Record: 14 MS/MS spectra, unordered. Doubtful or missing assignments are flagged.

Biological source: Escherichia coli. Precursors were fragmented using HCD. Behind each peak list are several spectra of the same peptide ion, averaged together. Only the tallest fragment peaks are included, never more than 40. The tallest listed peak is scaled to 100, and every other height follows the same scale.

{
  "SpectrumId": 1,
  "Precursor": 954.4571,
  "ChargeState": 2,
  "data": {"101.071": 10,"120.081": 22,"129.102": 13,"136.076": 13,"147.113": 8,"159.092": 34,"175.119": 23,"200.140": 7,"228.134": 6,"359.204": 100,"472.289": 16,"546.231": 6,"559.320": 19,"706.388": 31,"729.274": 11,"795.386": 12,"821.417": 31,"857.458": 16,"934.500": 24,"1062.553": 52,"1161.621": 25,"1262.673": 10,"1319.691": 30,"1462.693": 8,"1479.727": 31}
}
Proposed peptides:
#1 [+43.0058]-AWQC[+57.0215]GTVQLDFSLPSR, near certain, 99%
Theoretical neutral mass: 1906.8996 Da
Protein: Threonine--tRNA ligase (thrS, P0A8M3)
Protein's organism: Escherichia coli
Ion assignments:
| m/z | ion |
|---|---|
| 101.071 | Imm-Q |
| 120.081 | Imm-F |
| 159.092 | Imm-W |
| 175.119 | y1+ |
| 200.140 | int. VQ-CO |
| 228.134 | int. VQ |
| 359.204 | y3+ |
| 472.289 | y4+ |
| 559.320 | y5+ |
| 706.388 | y6+ |
| 729.274 | b6-H2O+ |
| 795.386 | y14-H2O++ |
| 821.417 | y7+ |
| 934.500 | y8+ |
| 1062.553 | y9+ |
| 1161.621 | y10+ |
| 1262.673 | y11+ |
| 1319.691 | y12+ |
| 1462.693 | y13-NH3+ |
| 1479.727 | y13+ |

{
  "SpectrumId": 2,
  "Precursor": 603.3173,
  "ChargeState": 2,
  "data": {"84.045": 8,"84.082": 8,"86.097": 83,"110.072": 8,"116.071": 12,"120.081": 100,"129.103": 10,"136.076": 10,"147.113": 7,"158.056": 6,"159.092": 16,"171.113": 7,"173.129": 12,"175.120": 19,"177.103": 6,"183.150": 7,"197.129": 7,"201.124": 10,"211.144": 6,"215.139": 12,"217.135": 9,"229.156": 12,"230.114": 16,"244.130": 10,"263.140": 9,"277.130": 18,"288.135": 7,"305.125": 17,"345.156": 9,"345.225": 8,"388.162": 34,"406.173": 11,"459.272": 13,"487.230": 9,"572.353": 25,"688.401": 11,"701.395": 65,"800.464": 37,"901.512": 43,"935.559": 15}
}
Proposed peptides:
#1 [+43.0058]-GGFTVELNGIR, near certain, 99%
Theoretical neutral mass: 1204.6200 Da
Protein: Small ribosomal subunit protein bS1 (rpsA, P0AG67)
Protein's organism: Escherichia coli
Ion assignments:
| m/z | ion |
|---|---|
| 84.045 | Imm-E-H2O |
| 86.097 | Imm-L/I |
| 120.081 | Imm-F |
| 158.056 | b2+ |
| 171.113 | int. GI |
| 173.129 | int. TV-CO |
| 175.120 | y1+ |
| 201.124 | int. TV |
| 277.130 | a3+ |
| 305.125 | b3+ |
| 345.225 | y3+ |
| 388.162 | b4-H2O+ |
| 406.173 | b4+ |
| 459.272 | y4+ |
| 487.230 | b5-H2O+ |
| 572.353 | y5+ |
| 701.395 | y6+ |
| 800.464 | y7+ |
| 901.512 | y8+ |

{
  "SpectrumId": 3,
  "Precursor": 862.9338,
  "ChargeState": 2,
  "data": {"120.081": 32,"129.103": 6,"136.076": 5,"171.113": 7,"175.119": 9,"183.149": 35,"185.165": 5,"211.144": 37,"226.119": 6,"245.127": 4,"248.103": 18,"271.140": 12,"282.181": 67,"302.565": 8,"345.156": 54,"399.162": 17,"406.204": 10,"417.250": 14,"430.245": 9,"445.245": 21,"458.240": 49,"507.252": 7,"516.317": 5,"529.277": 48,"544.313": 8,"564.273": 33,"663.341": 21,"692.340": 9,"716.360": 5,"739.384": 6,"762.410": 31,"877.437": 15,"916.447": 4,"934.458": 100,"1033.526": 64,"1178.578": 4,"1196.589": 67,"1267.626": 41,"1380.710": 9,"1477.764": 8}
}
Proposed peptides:
#1 [+43.0058]-GFPLAYVGDVVGTGSSR, near certain, 99%
Theoretical neutral mass: 1723.8529 Da
Protein: Aconitate hydratase B (acnB, P36683)
Protein's organism: Escherichia coli
Ion assignments:
| m/z | ion |
|---|---|
| 120.081 | Imm-F |
| 136.076 | Imm-Y |
| 175.119 | y1+ |
| 183.149 | int. PL-CO |
| 211.144 | int. PL |
| 245.127 | y2-NH3+ |
| 248.103 | b2+ |
| 282.181 | int. PLA |
| 345.156 | b3+ |
| 406.204 | y4+ |
| 430.245 | a4+ |
| 445.245 | int. PLAY |
| 458.240 | b4+ |
| 507.252 | y5+ |
| 529.277 | b5+ |
| 544.313 | int. PLAYV |
| 564.273 | y6+ |
| 663.341 | y7+ |
| 692.340 | b6+ |
| 739.384 | y15++ |
| 762.410 | y8+ |
| 877.437 | y9+ |
| 916.447 | y10-H2O+ |
| 934.458 | y10+ |
| 1033.526 | y11+ |
| 1178.578 | y12-H2O+ |
| 1196.589 | y12+ |
| 1267.626 | y13+ |
| 1380.710 | y14+ |
| 1477.764 | y15+ |

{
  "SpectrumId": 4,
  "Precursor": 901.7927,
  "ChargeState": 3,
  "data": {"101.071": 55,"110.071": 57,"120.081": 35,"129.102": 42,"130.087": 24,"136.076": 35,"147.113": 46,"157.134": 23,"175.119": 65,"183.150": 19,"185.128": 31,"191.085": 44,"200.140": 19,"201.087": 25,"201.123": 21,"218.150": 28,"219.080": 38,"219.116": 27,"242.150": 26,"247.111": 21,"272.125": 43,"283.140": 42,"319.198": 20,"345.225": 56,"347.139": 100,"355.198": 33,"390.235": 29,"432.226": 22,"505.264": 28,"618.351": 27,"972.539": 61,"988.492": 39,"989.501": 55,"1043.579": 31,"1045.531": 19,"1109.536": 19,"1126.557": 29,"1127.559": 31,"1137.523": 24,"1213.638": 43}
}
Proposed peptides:
#1 M[+15.9949]AQILDTTPQPAQNIAPSAVIDATAK and a sodium ion in place of a proton (+21.982 Da), position not fixed by the fragments, very likely, 90%
Protein: UDP-3-O-(3-hydroxymyristoyl)glucosamine N-acyltransferase (lpxD, P21645)
Protein's organism: Escherichia coli
Ion assignments:
| m/z | ion |
|---|---|
| 101.071 | Imm-Q |
| 129.102 | y1-H2O+ |
| 130.087 | y1-NH3+ |
| 147.113 | y1+ |
| 191.085 | a2+ |
| 200.140 | y2-H2O+ |
| 201.123 | y2-NH3+ |
| 218.150 | y2+ |
| 219.080 | b2+ |
| 283.140 | b3-CH4SO+ |
| 319.198 | y3+ |
| 347.139 | b3+ |
| 355.198 | int. PSAV |
| 390.235 | y4+ |
| 505.264 | y5+ |
| 618.351 | y6+ |
| 972.539 | y10+ |
| 1043.579 | y11+ |
| 1109.536 | a10+ |
| 1137.523 | b10+ |

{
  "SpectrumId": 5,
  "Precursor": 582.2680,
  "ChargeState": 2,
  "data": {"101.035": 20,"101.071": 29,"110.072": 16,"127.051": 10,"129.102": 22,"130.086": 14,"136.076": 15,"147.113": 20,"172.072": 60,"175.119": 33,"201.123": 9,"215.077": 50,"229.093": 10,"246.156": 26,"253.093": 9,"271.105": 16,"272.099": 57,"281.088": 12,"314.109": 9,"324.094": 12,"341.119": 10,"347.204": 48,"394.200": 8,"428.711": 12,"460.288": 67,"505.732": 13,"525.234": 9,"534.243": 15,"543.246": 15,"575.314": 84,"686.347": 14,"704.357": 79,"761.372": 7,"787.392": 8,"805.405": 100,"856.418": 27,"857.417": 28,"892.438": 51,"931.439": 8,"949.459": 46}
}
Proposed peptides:
#1 [+43.0058]-GNGSTEDLTAR, near certain, 99%
Theoretical neutral mass: 1162.5214 Da
Protein: Transcription termination factor Rho (rho, P0AG30)
Protein's organism: Escherichia coli
Ion assignments:
| m/z | ion |
|---|---|
| 101.035 | b1+ |
| 172.072 | int. NG |
| 175.119 | y1+ |
| 215.077 | b2+ |
| 246.156 | y2+ |
| 272.099 | b3+ |
| 341.119 | b4-H2O+ |
| 347.204 | y3+ |
| 394.200 | y7-H2O++ |
| 460.288 | y4+ |
| 575.314 | y5+ |
| 686.347 | y6-H2O+ |
| 704.357 | y6+ |
| 787.392 | y7-H2O+ |
| 805.405 | y7+ |
| 892.438 | y8+ |
| 949.459 | y9+ |

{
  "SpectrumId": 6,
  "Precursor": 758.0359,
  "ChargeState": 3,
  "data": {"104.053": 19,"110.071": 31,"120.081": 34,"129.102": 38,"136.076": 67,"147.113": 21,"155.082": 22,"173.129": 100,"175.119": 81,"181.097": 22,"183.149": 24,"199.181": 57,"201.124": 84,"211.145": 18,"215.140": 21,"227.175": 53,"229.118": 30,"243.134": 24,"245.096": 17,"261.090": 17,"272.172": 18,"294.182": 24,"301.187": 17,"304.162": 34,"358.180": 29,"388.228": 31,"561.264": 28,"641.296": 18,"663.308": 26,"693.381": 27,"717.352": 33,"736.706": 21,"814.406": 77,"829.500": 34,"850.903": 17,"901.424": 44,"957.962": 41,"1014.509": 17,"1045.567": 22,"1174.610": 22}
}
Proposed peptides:
#1 M[+15.9949]PIITFIDTPGAYPGVGAEER, carrying a sodium ion in place of a proton (+21.982 Da) at an undetermined site, very likely, 85%
#2 MP[+15.9949]IITFIDTPGAYPGVGAEER plus a sodium ion in place of a proton (+21.982 Da), site not determined, long shot, 5%
These differ only in where the modification sits.
Protein: Acetyl-coenzyme A carboxylase carboxyl transferase subunit alpha (accA, P0ABD5)
Protein's organism: Escherichia coli
Ion assignments, assuming the first:
| m/z | ion |
|---|---|
| 104.053 | Imm-M |
| 120.081 | Imm-F |
| 136.076 | Imm-Y |
| 175.119 | y1+ |
| 181.097 | b2-CH4SO+ |
| 245.096 | b2+ |
| 294.182 | b3-CH4SO+ |
| 304.162 | y2+ |
| 358.180 | b3+ |
| 561.264 | y5+ |
| 717.352 | y7+ |
| 736.706 | p-CH4SO+++ |
| 814.406 | y8+ |
| 850.903 | y16++ |
| 901.424 | y17++ |
| 957.962 | y18++ |
| 1014.509 | y19++ |

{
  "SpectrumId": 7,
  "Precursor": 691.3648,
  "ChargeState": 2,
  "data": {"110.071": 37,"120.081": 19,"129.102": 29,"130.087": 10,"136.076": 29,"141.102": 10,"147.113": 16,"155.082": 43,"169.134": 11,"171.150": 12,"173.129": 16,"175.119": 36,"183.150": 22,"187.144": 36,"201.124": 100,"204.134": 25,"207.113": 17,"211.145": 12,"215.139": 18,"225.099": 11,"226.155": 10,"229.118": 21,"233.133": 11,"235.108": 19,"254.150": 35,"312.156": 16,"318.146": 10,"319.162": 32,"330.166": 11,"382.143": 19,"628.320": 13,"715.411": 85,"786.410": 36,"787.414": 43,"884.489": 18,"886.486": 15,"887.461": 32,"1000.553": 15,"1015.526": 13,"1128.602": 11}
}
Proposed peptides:
#1 HSIAFPSPEGALR, toss-up, 60%
Ion assignments:
| m/z | ion |
|---|---|
| 110.071 | Imm-H |
| 120.081 | Imm-F |
| 175.119 | y1+ |
| 225.099 | b2+ |

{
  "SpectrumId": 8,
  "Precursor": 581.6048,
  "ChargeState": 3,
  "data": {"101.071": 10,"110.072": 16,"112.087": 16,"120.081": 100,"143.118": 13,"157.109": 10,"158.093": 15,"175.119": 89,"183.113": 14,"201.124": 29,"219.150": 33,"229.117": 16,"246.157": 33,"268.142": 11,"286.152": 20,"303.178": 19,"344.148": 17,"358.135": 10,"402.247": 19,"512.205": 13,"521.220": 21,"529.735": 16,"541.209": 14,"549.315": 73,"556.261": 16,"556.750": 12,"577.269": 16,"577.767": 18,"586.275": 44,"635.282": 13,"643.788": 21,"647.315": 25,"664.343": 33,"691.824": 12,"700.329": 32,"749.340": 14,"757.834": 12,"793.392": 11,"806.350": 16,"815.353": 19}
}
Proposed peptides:
#1 IDDIDLNLEDFVQR plus a potassium ion in place of a proton (+37.956 Da), site not determined, near certain, 99%
Protein: Methionine--tRNA ligase (metG, P00959)
Protein's organism: Escherichia coli
Ion assignments:
| m/z | ion |
|---|---|
| 101.071 | Imm-Q |
| 112.087 | Imm-R-NH3 |
| 120.081 | Imm-F |
| 157.109 | y1-H2O+ |
| 158.093 | y1-NH3+ |
| 175.119 | y1+ |
| 201.124 | a2+ |
| 229.117 | b2+ |
| 286.152 | y2-NH3+ |
| 303.178 | y2+ |
| 344.148 | b3+ |
| 402.247 | y3+ |
| 549.315 | y4+ |
| 635.282 | y10-NH3++ |
| 643.788 | y10++ |
| 647.315 | y5-NH3+ |
| 664.343 | y5+ |
| 691.824 | y11-NH3++ |
| 700.329 | y11++ |
| 749.340 | y12-NH3++ |
| 757.834 | y12++ |
| 793.392 | y6+ |
| 806.350 | y13-H2O++ |
| 815.353 | y13++ |

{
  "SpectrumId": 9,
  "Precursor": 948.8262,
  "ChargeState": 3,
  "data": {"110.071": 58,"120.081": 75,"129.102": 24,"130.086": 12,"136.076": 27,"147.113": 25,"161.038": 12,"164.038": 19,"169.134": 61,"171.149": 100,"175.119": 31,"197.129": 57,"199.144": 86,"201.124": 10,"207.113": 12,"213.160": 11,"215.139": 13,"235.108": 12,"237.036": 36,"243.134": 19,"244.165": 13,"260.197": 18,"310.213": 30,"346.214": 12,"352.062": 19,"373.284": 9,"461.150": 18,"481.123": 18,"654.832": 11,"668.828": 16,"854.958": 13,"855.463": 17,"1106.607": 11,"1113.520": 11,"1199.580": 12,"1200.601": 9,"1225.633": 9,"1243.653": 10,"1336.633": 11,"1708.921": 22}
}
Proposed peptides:
#1 VVFSC[+162.0528]PVLEPTGPLHTQFGYHIIK, very likely, 90%
Theoretical neutral mass: 2843.4568 Da
Protein: Peptidyl-prolyl cis-trans isomerase C (ppiC, P0A9L5)
Protein's organism: Escherichia coli
Ion assignments:
| m/z | ion |
|---|---|
| 110.071 | Imm-H |
| 120.081 | Imm-F |
| 129.102 | y1-H2O+ |
| 130.086 | y1-NH3+ |
| 136.076 | Imm-Y |
| 147.113 | y1+ |
| 169.134 | int. PV-CO |
| 171.149 | a2+ |
| 197.129 | int. PV |
| 199.144 | b2+ |
| 207.113 | int. FS-CO |
| 213.160 | int. VL |
| 215.139 | int. LE-CO |
| 235.108 | int. FS |
| 243.134 | int. LE |
| 260.197 | y2+ |
| 310.213 | int. PVL |
| 346.214 | b3+ |
| 373.284 | y3+ |
| 854.958 | y15++ |
| 855.463 | y15++ isotope |
| 1106.607 | y9+ |
| 1225.633 | y10-H2O+ |
| 1243.653 | y10+ |
| 1708.921 | y15+ |

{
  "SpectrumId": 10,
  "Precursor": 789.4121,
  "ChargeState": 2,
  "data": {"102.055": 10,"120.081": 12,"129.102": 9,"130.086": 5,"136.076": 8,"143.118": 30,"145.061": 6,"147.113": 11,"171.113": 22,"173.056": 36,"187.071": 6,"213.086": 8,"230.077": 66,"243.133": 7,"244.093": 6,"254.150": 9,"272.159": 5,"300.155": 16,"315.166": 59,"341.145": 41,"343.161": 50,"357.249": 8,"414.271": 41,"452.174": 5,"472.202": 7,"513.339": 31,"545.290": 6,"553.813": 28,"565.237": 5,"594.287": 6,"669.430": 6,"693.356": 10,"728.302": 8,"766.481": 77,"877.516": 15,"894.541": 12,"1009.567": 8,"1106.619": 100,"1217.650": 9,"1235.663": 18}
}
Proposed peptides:
#1 [+43.0058]-EGIEPDQPGVVGPIK, near certain, 99%
Theoretical neutral mass: 1576.8097 Da
Protein: Aconitate hydratase B (acnB, P36683)
Protein's organism: Escherichia coli
Ion assignments:
| m/z | ion |
|---|---|
| 102.055 | Imm-E |
| 129.102 | y1-H2O+ |
| 130.086 | y1-NH3+ |
| 143.118 | int. GI-CO |
| 145.061 | a1+ |
| 147.113 | y1+ |
| 171.113 | int. GI |
| 173.056 | b1+ |
| 213.086 | int. PD |
| 230.077 | b2+ |
| 243.133 | int. IE |
| 244.093 | int. DQ |
| 254.150 | int. PGV |
| 300.155 | int. GIE |
| 315.166 | a3+ |
| 341.145 | int. PDQ |
| 343.161 | b3+ |
| 357.249 | y3+ |
| 414.271 | y4+ |
| 472.202 | b4+ |
| 513.339 | y5+ |
| 553.813 | y11++ |
| 594.287 | int. PDQPGV |
| 669.430 | y7+ |
| 766.481 | y8+ |
| 877.516 | y9-NH3+ |
| 894.541 | y9+ |
| 1009.567 | y10+ |
| 1106.619 | y11+ |
| 1217.650 | y12-H2O+ |
| 1235.663 | y12+ |

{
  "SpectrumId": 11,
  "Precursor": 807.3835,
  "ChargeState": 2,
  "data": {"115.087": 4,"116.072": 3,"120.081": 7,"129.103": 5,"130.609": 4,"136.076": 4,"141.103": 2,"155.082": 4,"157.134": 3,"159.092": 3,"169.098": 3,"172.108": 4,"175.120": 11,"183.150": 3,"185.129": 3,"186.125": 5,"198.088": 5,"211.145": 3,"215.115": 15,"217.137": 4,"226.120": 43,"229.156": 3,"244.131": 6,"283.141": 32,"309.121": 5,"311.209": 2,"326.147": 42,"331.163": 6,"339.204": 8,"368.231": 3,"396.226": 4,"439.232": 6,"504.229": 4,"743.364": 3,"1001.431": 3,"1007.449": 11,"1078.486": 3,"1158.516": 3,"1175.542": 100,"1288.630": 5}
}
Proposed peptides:
#1 [+43.0058]-GPQLPAPNMLMMDR, very likely, 90%
Theoretical neutral mass: 1612.7524 Da
Protein: 3-hydroxydecanoyl-[acyl-carrier-protein] dehydratase (fabA, P0A6Q3)
Protein's organism: Escherichia coli
Ion assignments:
| m/z | ion |
|---|---|
| 141.103 | int. PA-CO |
| 169.098 | int. PA |
| 175.120 | y1+ |
| 183.150 | int. LP-CO |
| 198.088 | b2+ |
| 211.145 | int. LP |
| 226.120 | int. PQ |
| 283.141 | int. APN |
| 309.121 | b3-NH3+ |
| 326.147 | b3+ |
| 339.204 | int. PQL |
| 439.232 | b4+ |
| 504.229 | y8++ |
| 1007.449 | y8+ |
| 1078.486 | y9+ |
| 1158.516 | y10-NH3+ |
| 1175.542 | y10+ |
| 1288.630 | y11+ |

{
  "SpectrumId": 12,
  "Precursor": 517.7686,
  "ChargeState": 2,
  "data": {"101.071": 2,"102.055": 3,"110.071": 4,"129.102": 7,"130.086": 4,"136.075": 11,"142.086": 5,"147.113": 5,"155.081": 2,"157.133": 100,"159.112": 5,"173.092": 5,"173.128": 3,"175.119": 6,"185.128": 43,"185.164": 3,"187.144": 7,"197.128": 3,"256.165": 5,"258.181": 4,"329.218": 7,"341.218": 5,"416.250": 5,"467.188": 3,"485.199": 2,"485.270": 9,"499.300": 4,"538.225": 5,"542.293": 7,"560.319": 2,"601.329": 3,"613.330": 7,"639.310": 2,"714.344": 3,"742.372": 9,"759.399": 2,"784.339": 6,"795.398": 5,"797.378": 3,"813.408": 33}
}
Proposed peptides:
#1 AIAEAKEM[+15.9949]R, very likely, 90%
Theoretical neutral mass: 1033.5226 Da
Ion assignments:
| m/z | ion |
|---|---|
| 102.055 | Imm-E |
| 157.133 | a2+ |
| 175.119 | y1+ |
| 185.128 | b2+ |
| 256.165 | b3+ |

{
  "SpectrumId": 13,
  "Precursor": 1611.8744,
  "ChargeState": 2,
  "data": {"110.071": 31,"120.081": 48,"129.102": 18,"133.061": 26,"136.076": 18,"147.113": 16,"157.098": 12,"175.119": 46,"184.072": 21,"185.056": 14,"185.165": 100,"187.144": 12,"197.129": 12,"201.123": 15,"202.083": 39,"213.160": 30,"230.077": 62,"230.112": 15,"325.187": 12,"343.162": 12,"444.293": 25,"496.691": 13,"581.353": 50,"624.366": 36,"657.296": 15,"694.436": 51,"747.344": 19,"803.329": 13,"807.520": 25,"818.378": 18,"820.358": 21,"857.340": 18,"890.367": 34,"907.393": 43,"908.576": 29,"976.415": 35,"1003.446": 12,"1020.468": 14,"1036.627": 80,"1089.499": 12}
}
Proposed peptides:
#1 M[+15.9949]PELPEVETSRRGIEPHLVGATILHAVVR, likely, 80%
Ion assignments:
| m/z | ion |
|---|---|
| 110.071 | Imm-H |
| 175.119 | y1+ |
| 230.112 | int. GAT |
| 444.293 | y4+ |
| 581.353 | y5+ |
| 694.436 | y6+ |
| 807.520 | y7+ |
| 908.576 | y8+ |
| 1036.627 | y10+ |

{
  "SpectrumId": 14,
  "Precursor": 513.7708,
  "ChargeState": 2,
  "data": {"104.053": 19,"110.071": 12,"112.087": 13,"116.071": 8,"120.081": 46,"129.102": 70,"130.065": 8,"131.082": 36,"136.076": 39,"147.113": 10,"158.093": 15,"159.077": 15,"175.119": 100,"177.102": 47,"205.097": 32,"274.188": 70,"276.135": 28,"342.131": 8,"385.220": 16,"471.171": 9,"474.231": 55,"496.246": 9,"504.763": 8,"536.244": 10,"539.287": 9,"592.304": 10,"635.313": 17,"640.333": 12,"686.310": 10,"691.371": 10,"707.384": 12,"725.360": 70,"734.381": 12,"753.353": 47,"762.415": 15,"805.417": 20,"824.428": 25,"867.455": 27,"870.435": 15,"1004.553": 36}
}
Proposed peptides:
#1 GFAVVAGEVR with a sodium ion in place of a proton (+21.982 Da); the site is not settled, very likely, 90%
Ion assignments:
| m/z | ion |
|---|---|
| 112.087 | Imm-R-NH3 |
| 120.081 | Imm-F |
| 158.093 | y1-NH3+ |
| 175.119 | y1+ |
| 177.102 | a2+ |
| 205.097 | b2+ |
| 274.188 | y2+ |
| 276.135 | b3+ |
| 504.763 | p-H2O++ |
| 536.244 | y5-NH3+ |
| 635.313 | y6-NH3+ |
| 725.360 | a8+ |
| 734.381 | y7-NH3+ |
| 753.353 | b8+ |
| 805.417 | y8-NH3+ |